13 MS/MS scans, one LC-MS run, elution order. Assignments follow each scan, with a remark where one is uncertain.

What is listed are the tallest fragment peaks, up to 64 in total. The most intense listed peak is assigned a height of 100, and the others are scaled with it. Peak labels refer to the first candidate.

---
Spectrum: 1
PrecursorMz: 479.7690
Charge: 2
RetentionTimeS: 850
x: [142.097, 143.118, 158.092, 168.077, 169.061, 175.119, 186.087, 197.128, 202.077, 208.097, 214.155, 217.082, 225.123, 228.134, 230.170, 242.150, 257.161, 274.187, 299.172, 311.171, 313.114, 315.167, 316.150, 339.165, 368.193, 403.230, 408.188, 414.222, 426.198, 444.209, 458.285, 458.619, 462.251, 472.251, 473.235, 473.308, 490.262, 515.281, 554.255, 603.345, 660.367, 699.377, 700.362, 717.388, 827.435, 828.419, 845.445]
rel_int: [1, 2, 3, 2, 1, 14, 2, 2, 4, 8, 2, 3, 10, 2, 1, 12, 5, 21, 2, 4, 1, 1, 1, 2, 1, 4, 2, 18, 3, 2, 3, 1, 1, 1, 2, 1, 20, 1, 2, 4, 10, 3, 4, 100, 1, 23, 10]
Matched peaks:
* 175.119 = y1
* 274.187 = y2
* 403.230 = y3
* 490.262 = y4
* 603.345 = y5
* 660.367 = y6
* 717.388 = y7
* 845.445 = y8
* 242.150 = b2
* 299.172 = b3
* 158.092 = y1-NH3
* 257.161 = y2-NH3
* 472.251 = y4-H2O
* 473.235 = y4-NH3
* 699.377 = y7-H2O
* 700.362 = y7-NH3
* 827.435 = y8-H2O
* 828.419 = y8-NH3
* 414.222 = y8-H2O^2+
* 225.123 = b2-NH3
* 339.165 = b4-NH3
* 214.155 = a2
* 186.087 = QG internal
* 217.082 = SE internal
* 228.134 = GGL internal
* 315.167 = GGLS internal
* 316.150 = SEV internal
ID: LQGGLSEVR (99%)
Calculated mass: 957.5243 Da | Precursor mass error: -0.9 ppm | Share of listed intensity explained: 86% | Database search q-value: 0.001 | Measured neutral mass: 957.523 Da

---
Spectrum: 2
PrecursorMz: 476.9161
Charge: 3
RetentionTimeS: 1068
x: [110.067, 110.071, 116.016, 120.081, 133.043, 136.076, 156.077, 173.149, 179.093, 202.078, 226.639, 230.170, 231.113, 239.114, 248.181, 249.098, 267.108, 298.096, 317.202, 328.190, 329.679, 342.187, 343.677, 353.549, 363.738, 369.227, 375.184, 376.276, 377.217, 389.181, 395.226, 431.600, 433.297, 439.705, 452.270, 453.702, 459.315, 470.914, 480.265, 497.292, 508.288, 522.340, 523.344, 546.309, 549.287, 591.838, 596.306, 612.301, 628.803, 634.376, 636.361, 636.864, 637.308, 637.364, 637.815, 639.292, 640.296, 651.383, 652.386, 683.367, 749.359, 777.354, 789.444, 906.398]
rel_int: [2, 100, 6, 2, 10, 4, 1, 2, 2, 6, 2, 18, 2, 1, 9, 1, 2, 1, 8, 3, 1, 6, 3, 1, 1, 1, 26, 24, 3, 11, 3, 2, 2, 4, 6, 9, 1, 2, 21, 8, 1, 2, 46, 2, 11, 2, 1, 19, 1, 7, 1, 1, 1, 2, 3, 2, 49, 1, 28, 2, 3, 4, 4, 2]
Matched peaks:
* 376.276 = y1
* 523.344 = y2
* 652.386 = y3
* 789.444 = y4
* 395.226 = y4^2+
* 317.202 = b1
* 480.265 = b2
* 640.296 = b3
* 777.354 = b4
* 389.181 = b4^2+
* 906.398 = b5
* 453.702 = b5^2+
* 634.376 = y3-H2O
* 452.270 = a2
* 612.301 = a3
* 749.359 = a4
* 470.914 = prec-H2O^3+
* 239.114 = HE-CO internal
* 249.098 = HE-H2O internal
* 267.108 = HE internal
* 298.096 = C(+57.02)H internal
* 110.071 = imm(H)
* 120.081 = imm(F)
* 133.043 = imm(C(cam))
* 136.076 = imm(Y)
* 230.170 = whole tag
ID: (+229.16)-SYC(+57.02)HEFK(+229.16) (99%)
Calculated mass: 1427.7273 Da | Precursor mass error: -0.6 ppm | Share of listed intensity explained: 75% | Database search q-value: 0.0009 | Measured neutral mass: 1427.726 Da

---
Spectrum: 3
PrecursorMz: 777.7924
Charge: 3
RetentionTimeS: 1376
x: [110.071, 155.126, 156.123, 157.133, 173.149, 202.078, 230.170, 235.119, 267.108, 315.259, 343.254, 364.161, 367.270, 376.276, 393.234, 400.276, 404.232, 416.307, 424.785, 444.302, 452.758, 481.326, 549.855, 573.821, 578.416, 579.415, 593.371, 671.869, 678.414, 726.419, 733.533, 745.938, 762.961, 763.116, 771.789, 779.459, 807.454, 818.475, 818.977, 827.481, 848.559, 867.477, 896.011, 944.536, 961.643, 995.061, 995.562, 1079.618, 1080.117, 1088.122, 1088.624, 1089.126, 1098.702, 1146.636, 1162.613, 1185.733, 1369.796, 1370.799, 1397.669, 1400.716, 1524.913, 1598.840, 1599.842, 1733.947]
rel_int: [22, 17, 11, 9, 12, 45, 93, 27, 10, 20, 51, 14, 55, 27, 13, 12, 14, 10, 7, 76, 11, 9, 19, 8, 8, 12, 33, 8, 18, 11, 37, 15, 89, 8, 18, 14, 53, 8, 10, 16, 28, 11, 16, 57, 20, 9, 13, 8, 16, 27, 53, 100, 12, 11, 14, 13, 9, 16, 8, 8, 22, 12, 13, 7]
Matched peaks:
* 376.276 = y1
* 733.533 = y2
* 367.270 = y2^2+
* 848.559 = y3
* 424.785 = y3^2+
* 961.643 = y4
* 481.326 = y4^2+
* 1098.702 = y5
* 549.855 = y5^2+
* 1185.733 = y6
* 593.371 = y6^2+
* 1524.913 = y9
* 762.961 = y9^2+
* 827.481 = y10^2+
* 896.011 = y11^2+
* 944.536 = y12^2+
* 995.061 = y13^2+
* 343.254 = b1
* 444.302 = b2
* 678.414 = b4
* 807.454 = b5
* 404.232 = b5^2+
* 452.758 = b6^2+
* 1146.636 = b8
* 573.821 = b8^2+
* 1598.840 = b12
* 818.475 = y10-H2O^2+
* 818.977 = y10-NH3^2+
* 315.259 = a1
* 416.307 = a2
* 779.459 = a5
* 771.789 = prec-H2O^3+
* 235.119 = PH internal
* 267.108 = HE internal
* 364.161 = PHE internal
* 110.071 = imm(H)
* 230.170 = whole tag
* 995.562 = y13^2+ 13C
* 1599.842 = b12 13C
ID: (+229.16)-LTPHEPLESHIDK(+229.16)K(+229.16) (99%)
Calculated mass: 2330.3567 Da | Precursor mass error: -0.6 ppm | Share of listed intensity explained: 68% | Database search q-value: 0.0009 | Measured neutral mass: 2330.355 Da

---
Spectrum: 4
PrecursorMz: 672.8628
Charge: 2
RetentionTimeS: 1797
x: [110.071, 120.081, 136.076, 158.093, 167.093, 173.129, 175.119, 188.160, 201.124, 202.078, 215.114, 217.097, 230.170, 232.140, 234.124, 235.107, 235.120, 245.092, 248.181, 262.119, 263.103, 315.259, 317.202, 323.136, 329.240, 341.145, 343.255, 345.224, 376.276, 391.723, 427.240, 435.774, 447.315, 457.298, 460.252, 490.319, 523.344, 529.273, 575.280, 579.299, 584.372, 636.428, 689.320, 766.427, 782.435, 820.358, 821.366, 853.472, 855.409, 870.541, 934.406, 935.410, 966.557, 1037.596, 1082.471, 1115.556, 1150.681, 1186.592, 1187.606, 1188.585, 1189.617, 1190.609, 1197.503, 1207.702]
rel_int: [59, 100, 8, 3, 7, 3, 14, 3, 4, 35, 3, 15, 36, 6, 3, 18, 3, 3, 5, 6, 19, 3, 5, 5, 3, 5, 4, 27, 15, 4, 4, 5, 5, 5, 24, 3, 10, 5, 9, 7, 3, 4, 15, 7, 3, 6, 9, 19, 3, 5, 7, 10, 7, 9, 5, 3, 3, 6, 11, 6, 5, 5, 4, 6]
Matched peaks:
* 376.276 = y1
* 490.319 = y2
* 766.427 = y4
* 317.202 = b1
* 579.299 = b3
* 855.409 = b5
* 120.081 = imm(F)
* 230.170 = whole tag
ID: (+229.16)-SFDFENK(+229.16) (25%)
Measured neutral mass: 1343.711 Da

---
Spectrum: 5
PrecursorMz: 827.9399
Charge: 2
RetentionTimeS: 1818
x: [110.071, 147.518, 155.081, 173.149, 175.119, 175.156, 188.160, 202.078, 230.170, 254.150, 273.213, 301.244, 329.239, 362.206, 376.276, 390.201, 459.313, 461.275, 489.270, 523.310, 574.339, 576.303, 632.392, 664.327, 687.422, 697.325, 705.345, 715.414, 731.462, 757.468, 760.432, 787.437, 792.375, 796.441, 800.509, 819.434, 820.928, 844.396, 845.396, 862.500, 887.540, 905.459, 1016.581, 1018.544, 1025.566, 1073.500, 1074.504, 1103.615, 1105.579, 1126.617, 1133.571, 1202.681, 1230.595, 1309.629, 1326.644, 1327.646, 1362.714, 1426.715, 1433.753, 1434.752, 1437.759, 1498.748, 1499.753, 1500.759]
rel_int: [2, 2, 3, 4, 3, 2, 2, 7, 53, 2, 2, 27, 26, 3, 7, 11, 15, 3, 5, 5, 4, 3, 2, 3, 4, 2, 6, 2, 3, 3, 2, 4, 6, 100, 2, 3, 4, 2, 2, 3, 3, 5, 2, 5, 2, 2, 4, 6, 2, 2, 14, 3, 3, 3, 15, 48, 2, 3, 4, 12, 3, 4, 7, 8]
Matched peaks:
* 175.119 = y1
* 697.325 = y7
* 844.396 = y8
* 1073.500 = y10
* 1326.644 = y13
* 329.239 = b1
* 301.244 = a1
* 819.434 = prec-NH3^2+
* 230.170 = whole tag
ID: (+229.16)-VPGVTQFGSYGGTR (70%)
Measured neutral mass: 1653.865 Da

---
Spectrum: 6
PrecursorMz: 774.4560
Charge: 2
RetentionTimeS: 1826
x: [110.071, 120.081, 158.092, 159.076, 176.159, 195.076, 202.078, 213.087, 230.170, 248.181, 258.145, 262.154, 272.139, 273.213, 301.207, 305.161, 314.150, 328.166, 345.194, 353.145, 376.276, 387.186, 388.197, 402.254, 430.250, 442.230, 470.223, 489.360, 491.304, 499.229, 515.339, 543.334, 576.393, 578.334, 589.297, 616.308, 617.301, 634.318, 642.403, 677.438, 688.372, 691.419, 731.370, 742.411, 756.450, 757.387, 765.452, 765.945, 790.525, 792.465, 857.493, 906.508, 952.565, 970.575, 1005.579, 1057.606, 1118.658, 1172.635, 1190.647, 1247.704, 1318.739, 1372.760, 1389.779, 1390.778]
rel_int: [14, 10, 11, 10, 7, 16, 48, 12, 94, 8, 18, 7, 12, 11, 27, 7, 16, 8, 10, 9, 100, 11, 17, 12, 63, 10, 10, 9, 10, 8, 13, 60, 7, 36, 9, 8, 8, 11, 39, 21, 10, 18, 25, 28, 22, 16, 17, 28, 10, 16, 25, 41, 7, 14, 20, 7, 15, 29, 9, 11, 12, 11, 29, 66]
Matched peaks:
* 376.276 = y1
* 491.304 = y2
* 578.334 = y3
* 691.419 = y4
* 792.465 = y5
* 906.508 = y6
* 1005.579 = y7
* 1118.658 = y8
* 1247.704 = y9
* 301.207 = b1
* 430.250 = b2
* 543.334 = b3
* 642.403 = b4
* 756.450 = b5
* 857.493 = b6
* 970.575 = b7
* 1057.606 = b8
* 1172.635 = b9
* 952.565 = b7-H2O
* 273.213 = a1
* 402.254 = a2
* 515.339 = a3
* 765.452 = prec-H2O^2+
* 765.945 = prec-NH3^2+
* 230.170 = whole tag
ID: (+229.16)-AELVNTISN(+0.98)K(+229.16) (99%)
Calculated mass: 1546.8972 Da | Precursor mass error: +0.1 ppm | Share of listed intensity explained: 57% | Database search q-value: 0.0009 | Measured neutral mass: 1546.897 Da

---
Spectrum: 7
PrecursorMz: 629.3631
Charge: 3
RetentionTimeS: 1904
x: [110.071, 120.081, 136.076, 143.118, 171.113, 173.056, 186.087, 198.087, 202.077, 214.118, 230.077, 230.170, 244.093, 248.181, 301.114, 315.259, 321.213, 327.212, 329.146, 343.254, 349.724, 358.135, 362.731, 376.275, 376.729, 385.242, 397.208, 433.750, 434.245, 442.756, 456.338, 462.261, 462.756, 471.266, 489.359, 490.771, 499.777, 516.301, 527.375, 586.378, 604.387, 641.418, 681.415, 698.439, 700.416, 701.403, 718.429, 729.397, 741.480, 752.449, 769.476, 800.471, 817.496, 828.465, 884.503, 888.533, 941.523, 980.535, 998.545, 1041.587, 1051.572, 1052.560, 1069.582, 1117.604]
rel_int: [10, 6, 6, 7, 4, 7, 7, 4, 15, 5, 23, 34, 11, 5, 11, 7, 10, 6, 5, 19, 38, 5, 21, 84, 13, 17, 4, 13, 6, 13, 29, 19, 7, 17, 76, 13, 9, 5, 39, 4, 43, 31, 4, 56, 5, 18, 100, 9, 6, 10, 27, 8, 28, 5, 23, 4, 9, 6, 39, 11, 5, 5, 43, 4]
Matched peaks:
* 376.275 = y1
* 489.359 = y2
* 604.387 = y3
* 718.429 = y4
* 817.496 = y5
* 888.533 = y6
* 1117.604 = y9
* 343.254 = b1
* 456.338 = b2
* 527.375 = b3
* 641.418 = b4
* 698.439 = b5
* 769.476 = b6
* 884.503 = b7
* 941.523 = b8
* 998.545 = b9
* 1069.582 = b10
* 586.378 = y3-H2O
* 700.416 = y4-H2O
* 701.403 = y4-NH3
* 800.471 = y5-NH3
* 681.415 = b5-NH3
* 752.449 = b6-NH3
* 980.535 = b9-H2O
* 1051.572 = b10-H2O
* 1052.560 = b10-NH3
* 315.259 = a1
* 741.480 = a6
* 1041.587 = a10
* 143.118 = AV-CO internal
* 171.113 = AV internal
* 173.056 = DG internal
* 186.087 = AN internal
* 214.118 = VN internal
* 230.077 = ND internal
* 244.093 = GAD internal
* 301.114 = GADG internal
* 329.146 = VND internal
* 358.135 = NGAD internal
* 230.170 = whole tag
ID: (+229.16)-ILANGADGGAVNDLK(+229.16) (99%)
Calculated mass: 1885.0675 Da | Precursor mass error: -0.0 ppm | Share of listed intensity explained: 76% | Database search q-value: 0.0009 | Measured neutral mass: 1885.067 Da

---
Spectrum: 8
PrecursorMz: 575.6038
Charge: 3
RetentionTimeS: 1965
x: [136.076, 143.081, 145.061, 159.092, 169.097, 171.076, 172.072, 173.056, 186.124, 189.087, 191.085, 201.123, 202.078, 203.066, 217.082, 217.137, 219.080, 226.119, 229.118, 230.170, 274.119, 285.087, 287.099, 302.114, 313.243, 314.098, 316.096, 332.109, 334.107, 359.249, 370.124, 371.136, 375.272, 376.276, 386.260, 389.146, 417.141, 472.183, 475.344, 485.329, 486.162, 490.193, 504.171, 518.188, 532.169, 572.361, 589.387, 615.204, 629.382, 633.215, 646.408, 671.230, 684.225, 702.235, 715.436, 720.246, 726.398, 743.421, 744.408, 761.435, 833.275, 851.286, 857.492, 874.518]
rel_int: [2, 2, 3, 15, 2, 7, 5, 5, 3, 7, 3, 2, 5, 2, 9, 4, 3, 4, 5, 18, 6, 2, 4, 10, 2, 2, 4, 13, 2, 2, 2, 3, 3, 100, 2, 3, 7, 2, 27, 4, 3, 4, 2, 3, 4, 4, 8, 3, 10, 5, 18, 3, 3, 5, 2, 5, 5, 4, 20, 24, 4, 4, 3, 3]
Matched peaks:
* 376.276 = y1
* 475.344 = y2
* 589.387 = y3
* 646.408 = y4
* 761.435 = y5
* 874.518 = y6
* 217.082 = b2
* 332.109 = b3
* 518.188 = b4
* 633.215 = b5
* 720.246 = b6
* 851.286 = b7
* 359.249 = y1-NH3
* 572.361 = y3-NH3
* 629.382 = y4-NH3
* 743.421 = y5-H2O
* 744.408 = y5-NH3
* 857.492 = y6-NH3
* 314.098 = b3-H2O
* 615.204 = b5-H2O
* 702.235 = b6-H2O
* 833.275 = b7-H2O
* 189.087 = a2
* 490.193 = a4
* 145.061 = DG-CO internal
* 172.072 = GN internal
* 173.056 = DG internal
* 191.085 = SM-CO internal
* 201.123 = ID-CO internal
* 203.066 = DS internal
* 219.080 = SM internal
* 229.118 = ID internal
* 274.119 = DW-CO internal
* 287.099 = DGN internal
* 302.114 = DW internal
* 316.096 = DSM-H2O internal
* 334.107 = DSM internal
* 371.136 = WDS-H2O internal
* 389.146 = WDS internal
* 417.141 = DDW internal
* 504.171 = DWDS internal
* 532.169 = DDWD internal
* 159.092 = imm(W)
* 230.170 = whole tag
ID: TDDWDSMIDGNVK(+229.16) (99%)
Calculated mass: 1723.7926 Da | Precursor mass error: -1.8 ppm | Share of listed intensity explained: 86% | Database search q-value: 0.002 | Measured neutral mass: 1723.790 Da

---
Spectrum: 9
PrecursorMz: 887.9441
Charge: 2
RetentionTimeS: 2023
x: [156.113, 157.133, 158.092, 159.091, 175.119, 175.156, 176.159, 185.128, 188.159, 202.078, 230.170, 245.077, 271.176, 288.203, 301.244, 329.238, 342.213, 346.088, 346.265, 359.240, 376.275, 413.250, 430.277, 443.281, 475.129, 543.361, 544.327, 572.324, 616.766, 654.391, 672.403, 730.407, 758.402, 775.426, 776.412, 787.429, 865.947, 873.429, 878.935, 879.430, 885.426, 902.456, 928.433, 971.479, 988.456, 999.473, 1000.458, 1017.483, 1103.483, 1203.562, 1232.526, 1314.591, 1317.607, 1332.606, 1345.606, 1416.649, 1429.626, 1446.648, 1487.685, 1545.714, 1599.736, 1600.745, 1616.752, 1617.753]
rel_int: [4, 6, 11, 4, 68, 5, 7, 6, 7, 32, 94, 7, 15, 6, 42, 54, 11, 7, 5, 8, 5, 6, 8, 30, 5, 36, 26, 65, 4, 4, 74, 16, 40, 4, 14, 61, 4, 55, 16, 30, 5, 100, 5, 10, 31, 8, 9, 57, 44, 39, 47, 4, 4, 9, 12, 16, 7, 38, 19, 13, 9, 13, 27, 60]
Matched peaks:
* 175.119 = y1
* 288.203 = y2
* 359.240 = y3
* 430.277 = y4
* 543.361 = y5
* 672.403 = y6
* 787.429 = y7
* 902.456 = y8
* 1017.483 = y9
* 1203.562 = y10
* 1332.606 = y11
* 1446.648 = y12
* 329.238 = b1
* 443.281 = b2
* 572.324 = b3
* 758.402 = b4
* 873.429 = b5
* 988.456 = b6
* 1103.483 = b7
* 1232.526 = b8
* 1345.606 = b9
* 1416.649 = b10
* 1487.685 = b11
* 158.092 = y1-NH3
* 271.176 = y2-NH3
* 342.213 = y3-NH3
* 413.250 = y4-NH3
* 654.391 = y6-H2O
* 885.426 = y8-NH3
* 999.473 = y9-H2O
* 1000.458 = y9-NH3
* 1314.591 = y11-H2O
* 1429.626 = y12-NH3
* 301.244 = a1
* 544.327 = a3
* 730.407 = a4
* 1317.607 = a9
* 878.935 = prec-H2O^2+
* 879.430 = prec-NH3^2+
* 157.133 = LA-CO internal
* 185.128 = LA internal
* 245.077 = DE internal
* 346.088 = N(+0.98)DD internal
* 475.129 = N(+0.98)DDE internal
* 159.091 = imm(W)
* 230.170 = whole tag
ID: (+229.16)-VNEWN(+0.98)DDELAAIR (99%)
Calculated mass: 1773.8736 Da | Precursor mass error: +0.0 ppm | Share of listed intensity explained: 85% | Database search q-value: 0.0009 | Measured neutral mass: 1773.874 Da

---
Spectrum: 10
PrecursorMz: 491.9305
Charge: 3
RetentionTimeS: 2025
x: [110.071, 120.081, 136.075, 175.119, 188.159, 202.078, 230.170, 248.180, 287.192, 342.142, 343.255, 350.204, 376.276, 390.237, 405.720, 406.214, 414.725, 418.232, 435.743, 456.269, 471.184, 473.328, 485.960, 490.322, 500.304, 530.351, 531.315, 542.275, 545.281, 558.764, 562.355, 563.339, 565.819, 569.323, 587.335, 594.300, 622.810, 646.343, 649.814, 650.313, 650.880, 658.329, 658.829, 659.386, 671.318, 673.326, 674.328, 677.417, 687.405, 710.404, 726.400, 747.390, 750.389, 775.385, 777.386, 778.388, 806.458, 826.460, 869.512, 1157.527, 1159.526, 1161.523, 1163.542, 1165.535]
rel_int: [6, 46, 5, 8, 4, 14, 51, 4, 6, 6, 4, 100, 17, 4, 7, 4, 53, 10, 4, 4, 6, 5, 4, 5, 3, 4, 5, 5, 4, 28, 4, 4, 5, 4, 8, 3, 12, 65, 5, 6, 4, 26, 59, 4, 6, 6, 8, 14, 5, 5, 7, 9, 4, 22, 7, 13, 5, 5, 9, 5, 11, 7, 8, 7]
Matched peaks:
* 376.276 = y1
* 473.328 = y2
* 530.351 = y3
* 677.417 = y4
* 414.725 = y5^2+
* 594.300 = y8^2+
* 287.192 = b1
* 418.232 = b2
* 531.315 = b3
* 646.343 = b4
* 405.720 = y5-H2O^2+
* 406.214 = y5-NH3^2+
* 390.237 = a2
* 120.081 = imm(F)
* 230.170 = whole tag
ID: (+229.16)-GMLDEFGPK(+229.16) and a sodium ion in place of a proton (+21.982 Da), position not fixed by the fragments (90%)
Measured neutral mass: 1472.770 Da

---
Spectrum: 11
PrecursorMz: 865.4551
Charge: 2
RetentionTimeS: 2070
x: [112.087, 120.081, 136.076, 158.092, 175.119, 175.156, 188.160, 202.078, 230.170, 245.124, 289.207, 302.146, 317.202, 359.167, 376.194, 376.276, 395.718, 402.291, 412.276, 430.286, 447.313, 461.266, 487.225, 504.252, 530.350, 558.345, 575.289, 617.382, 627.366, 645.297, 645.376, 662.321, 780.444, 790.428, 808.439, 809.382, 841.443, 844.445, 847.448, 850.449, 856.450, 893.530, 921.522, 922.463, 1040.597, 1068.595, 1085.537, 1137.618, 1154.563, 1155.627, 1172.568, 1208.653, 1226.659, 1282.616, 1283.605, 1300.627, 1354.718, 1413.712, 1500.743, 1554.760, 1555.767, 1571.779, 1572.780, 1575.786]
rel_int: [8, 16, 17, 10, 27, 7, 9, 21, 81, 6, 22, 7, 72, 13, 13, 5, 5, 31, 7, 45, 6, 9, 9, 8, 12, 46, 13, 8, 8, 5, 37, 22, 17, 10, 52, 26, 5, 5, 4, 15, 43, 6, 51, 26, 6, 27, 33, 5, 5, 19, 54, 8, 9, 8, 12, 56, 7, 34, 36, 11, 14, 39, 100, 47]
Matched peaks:
* 175.119 = y1
* 376.194 = y4
* 504.252 = y5
* 575.289 = y6
* 662.321 = y7
* 809.382 = y8
* 1085.537 = y10
* 1172.568 = y11
* 1300.627 = y12
* 1413.712 = y13
* 317.202 = b1
* 430.286 = b2
* 558.345 = b3
* 645.376 = b4
* 808.439 = b5
* 921.522 = b6
* 1068.595 = b7
* 1155.627 = b8
* 1226.659 = b9
* 1354.718 = b10
* 158.092 = y1-NH3
* 245.124 = y2-NH3
* 302.146 = y3-NH3
* 359.167 = y4-NH3
* 487.225 = y5-NH3
* 645.297 = y7-NH3
* 1154.563 = y11-H2O
* 1282.616 = y12-H2O
* 1283.605 = y12-NH3
* 412.276 = b2-H2O
* 627.366 = b4-H2O
* 790.428 = b5-H2O
* 1137.618 = b8-H2O
* 1208.653 = b9-H2O
* 289.207 = a1
* 402.291 = a2
* 530.350 = a3
* 617.382 = a4
* 780.444 = a5
* 893.530 = a6
* 1040.597 = a7
* 856.450 = prec-H2O^2+
* 112.087 = imm(R-NH3)
* 120.081 = imm(F)
* 136.076 = imm(Y)
* 230.170 = whole tag
ID: (+229.16)-SIQSYLFSAQGGSR (99%)
Calculated mass: 1728.8998 Da | Precursor mass error: -2.4 ppm | Share of listed intensity explained: 74% | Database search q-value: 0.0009 | Measured neutral mass: 1728.896 Da

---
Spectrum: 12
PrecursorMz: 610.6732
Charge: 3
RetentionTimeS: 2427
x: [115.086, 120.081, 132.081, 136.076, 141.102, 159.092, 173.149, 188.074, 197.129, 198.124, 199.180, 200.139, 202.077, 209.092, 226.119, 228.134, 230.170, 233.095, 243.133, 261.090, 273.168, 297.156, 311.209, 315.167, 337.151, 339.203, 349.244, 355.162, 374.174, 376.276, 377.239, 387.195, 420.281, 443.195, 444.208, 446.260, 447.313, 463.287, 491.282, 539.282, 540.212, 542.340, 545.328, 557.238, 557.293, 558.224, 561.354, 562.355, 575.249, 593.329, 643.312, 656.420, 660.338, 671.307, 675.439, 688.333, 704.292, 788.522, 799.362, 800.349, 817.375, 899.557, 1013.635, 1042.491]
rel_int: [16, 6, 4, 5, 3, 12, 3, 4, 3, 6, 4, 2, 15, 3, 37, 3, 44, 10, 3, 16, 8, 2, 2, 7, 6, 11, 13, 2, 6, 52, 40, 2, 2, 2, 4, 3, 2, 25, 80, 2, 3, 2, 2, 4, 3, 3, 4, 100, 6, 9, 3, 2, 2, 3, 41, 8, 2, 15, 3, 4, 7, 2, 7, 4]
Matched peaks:
* 376.276 = y1
* 562.355 = y2
* 675.439 = y3
* 788.522 = y4
* 1013.635 = y6
* 261.090 = b2
* 374.174 = b3
* 575.249 = b5
* 688.333 = b6
* 817.375 = b7
* 1042.491 = b9
* 545.328 = y2-NH3
* 273.168 = y2-NH3^2+
* 899.557 = y5-NH3
* 443.195 = b4-H2O
* 557.238 = b5-H2O
* 558.224 = b5-NH3
* 671.307 = b6-NH3
* 799.362 = b7-H2O
* 800.349 = b7-NH3
* 233.095 = a2
* 660.338 = a6
* 198.124 = PQ-CO internal
* 200.139 = NI-CO internal
* 226.119 = PQ internal
* 228.134 = NI internal
* 243.133 = EL internal
* 297.156 = LSN-H2O internal
* 315.167 = LSN internal
* 337.151 = EPQ-H2O internal
* 339.203 = PQI internal
* 355.162 = EPQ internal
* 444.208 = ELSN internal
* 159.092 = imm(W)
* 230.170 = whole tag
ID: MELSNIEPQIIWK(+229.16) (99%)
Calculated mass: 1828.9960 Da | Precursor mass error: +1.0 ppm | Share of listed intensity explained: 62% | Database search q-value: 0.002 | Measured neutral mass: 1828.998 Da

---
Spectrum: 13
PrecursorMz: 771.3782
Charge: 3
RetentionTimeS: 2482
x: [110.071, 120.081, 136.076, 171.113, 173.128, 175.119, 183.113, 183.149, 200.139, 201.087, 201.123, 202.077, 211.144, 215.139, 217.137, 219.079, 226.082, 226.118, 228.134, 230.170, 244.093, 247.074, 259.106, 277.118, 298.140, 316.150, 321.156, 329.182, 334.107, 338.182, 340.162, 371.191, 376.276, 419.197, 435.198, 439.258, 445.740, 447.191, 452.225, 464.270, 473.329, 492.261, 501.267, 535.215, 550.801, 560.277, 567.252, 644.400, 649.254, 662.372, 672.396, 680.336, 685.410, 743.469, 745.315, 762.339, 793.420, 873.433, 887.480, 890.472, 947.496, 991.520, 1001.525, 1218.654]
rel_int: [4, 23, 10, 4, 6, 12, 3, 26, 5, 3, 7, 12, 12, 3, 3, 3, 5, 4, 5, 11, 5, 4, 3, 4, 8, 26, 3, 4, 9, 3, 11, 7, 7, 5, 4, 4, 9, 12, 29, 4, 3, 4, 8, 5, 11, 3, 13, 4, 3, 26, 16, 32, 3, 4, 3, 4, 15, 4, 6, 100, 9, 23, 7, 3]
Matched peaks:
* 175.119 = y1
* 338.182 = y2
* 452.225 = y3
* 567.252 = y4
* 680.336 = y5
* 793.420 = y6
* 890.472 = y7
* 445.740 = y7^2+
* 991.520 = y8
* 1218.654 = y10
* 201.123 = b2
* 316.150 = b3
* 447.191 = b4
* 560.277 = b5
* 321.156 = y2-NH3
* 435.198 = y3-NH3
* 183.113 = b2-H2O
* 298.140 = b3-H2O
* 173.128 = a2
* 419.197 = a4
* 183.149 = PI-CO internal
* 200.139 = IN-CO internal
* 211.144 = PI internal
* 215.139 = IT internal
* 219.079 = DM-CO internal
* 226.082 = EN-H2O internal
* 228.134 = IN internal
* 244.093 = EN internal
* 247.074 = DM internal
* 259.106 = NSG internal
* 277.118 = FE internal
* 329.182 = NIT internal
* 334.107 = SDM internal
* 439.258 = PILD internal
* 120.081 = imm(F)
* 136.076 = imm(Y)
ID: ISDMINSGFENITPILDNYR (99%)
Calculated mass: 2311.1154 Da | Precursor mass error: -1.2 ppm | Share of listed intensity explained: 70% | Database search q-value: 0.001 | Measured neutral mass: 2311.113 Da

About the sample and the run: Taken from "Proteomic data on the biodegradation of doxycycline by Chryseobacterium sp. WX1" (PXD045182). The sample was obtained from Chryseobacterium sp. P567. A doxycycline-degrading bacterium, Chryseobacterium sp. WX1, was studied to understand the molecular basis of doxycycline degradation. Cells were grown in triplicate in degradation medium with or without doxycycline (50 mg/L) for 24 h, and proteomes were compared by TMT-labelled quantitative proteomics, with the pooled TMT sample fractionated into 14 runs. Recorded for this sample: strain: WX1; material: cells; time: 24 h; medium: doxycycline degradation medium. Proteolytic enzyme: trypsin. Precursors were fragmented using HCD; instrument: Orbitrap Exploris 480.